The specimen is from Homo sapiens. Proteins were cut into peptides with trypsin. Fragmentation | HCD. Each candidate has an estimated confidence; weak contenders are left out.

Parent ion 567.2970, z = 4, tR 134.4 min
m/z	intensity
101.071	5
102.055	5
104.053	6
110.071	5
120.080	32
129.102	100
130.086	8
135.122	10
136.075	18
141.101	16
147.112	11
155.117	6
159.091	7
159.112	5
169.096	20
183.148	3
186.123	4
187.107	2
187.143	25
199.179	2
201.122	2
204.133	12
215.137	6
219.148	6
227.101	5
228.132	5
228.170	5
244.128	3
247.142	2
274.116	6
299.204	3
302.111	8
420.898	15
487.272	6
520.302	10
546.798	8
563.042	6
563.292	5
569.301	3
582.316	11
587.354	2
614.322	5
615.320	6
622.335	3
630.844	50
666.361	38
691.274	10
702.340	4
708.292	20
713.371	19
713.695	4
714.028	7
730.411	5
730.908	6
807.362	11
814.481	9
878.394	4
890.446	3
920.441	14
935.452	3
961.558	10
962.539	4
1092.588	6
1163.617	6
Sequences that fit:
* KDWYDVKAPAMFNIRNIGK 99%
Modifications: none
Calculated monoisotopic mass: 2265.1728 Da
Precursor error: -6.1 ppm
Share of listed intensity explained: 80%
Species: Homo sapiens
Neutral mass: 2265.159 Da
Labelled peaks: 147.112 y1 | 204.133 y2 | 159.112 y3^2 | 587.354 y5 | 814.481 y7 | 961.558 y8 | 1092.588 y9 | 546.798 y9^2 | 1163.617 y10 | 582.316 y10^2 | 630.844 y11^2 | 420.898 y11^3 | 666.361 y12^2 | 730.411 y13^2 | 487.272 y13^3 | 520.302 y14^3 | 713.371 y18^3 | 244.128 b2 | 708.292 b5 | 807.362 b6 | 935.452 b7 | 129.102 y1-18 | 130.086 y1-17 | 186.123 y2-18 | 187.107 y2-17 | 299.204 y3-18 | 622.335 y11-17^2 | 227.101 b2-17 | 691.274 b5-17 | 563.042 p-17^4 | 141.101 internal AP-28 | 169.096 internal AP | 228.132 internal NI | 228.170 internal VK | 274.116 internal DW-28 | 302.111 internal DW | 104.053 immonium M | 120.080 immonium F | 136.075 immonium Y | 159.091 immonium W | 563.292 p-17^4 M+1 | 730.908 y13^2 M+1